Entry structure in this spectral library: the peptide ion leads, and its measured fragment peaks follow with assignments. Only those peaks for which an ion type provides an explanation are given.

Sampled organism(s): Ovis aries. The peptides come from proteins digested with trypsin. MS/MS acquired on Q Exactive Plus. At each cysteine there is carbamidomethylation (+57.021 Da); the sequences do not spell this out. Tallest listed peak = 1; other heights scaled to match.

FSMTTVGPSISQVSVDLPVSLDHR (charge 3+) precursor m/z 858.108
185.09(0.106) [internal-PS]
201.12(0.178) [internal-TV]
207.11(0.125) [a2]
216.10(0.128) [internal-SQ]
217.10(0.090) [b2-H2O]
224.10(0.157) [internal-GPS-H2O]
235.11(0.109) [b2]
242.11(0.106) [internal-GPS]
312.18(1.000) [y2]
348.14(0.087) [b3-H2O]
627.32(0.185) [y5]
823.44(0.973) [y7]
936.53(0.481) [y8]
1034.52(0.077) [y9-NH3]
1051.55(0.412) [y9]
1150.61(0.173) [y10]
1237.65(0.688) [y11]
1336.72(0.270) [y12]
1464.77(0.090) [y13]
1551.81(0.273) [y14]
Estimated probability: 99%